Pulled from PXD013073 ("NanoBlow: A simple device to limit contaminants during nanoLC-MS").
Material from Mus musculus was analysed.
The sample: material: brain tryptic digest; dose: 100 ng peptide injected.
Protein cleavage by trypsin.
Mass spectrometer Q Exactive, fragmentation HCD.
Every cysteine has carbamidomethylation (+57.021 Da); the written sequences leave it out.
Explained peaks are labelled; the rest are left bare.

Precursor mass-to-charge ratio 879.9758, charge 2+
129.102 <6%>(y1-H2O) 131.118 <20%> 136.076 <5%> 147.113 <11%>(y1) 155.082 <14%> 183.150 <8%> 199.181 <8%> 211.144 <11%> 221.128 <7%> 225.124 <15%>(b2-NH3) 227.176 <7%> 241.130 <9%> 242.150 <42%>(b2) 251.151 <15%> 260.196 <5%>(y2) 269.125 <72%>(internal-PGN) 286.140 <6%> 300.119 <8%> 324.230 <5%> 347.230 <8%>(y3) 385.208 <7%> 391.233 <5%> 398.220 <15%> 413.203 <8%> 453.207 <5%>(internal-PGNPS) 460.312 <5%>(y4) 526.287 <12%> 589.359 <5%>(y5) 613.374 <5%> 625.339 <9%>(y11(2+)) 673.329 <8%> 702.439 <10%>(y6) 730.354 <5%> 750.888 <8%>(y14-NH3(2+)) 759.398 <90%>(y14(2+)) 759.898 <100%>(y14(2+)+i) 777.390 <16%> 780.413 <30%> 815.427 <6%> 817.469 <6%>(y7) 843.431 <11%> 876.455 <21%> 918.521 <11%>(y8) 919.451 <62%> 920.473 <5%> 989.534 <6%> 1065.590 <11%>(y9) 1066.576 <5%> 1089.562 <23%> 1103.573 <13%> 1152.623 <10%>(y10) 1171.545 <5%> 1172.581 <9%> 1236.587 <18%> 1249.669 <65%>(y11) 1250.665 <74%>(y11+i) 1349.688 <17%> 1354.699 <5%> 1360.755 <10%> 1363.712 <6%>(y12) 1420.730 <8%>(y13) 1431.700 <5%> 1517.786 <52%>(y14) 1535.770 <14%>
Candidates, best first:
- IQPGNPSFTDLELSLK - 99%
PTMs: none; Theoretical neutral mass: 1757.9200 Da; Precursor mass error: +9.7 ppm; Cleavages seen: 14 of 15; Protein: AP complex subunit beta (Ap1b1, Q8CC13); Species: Mus musculus; Measured neutral mass: 1757.937 Da; Residues the ladder does not order: I1-Q2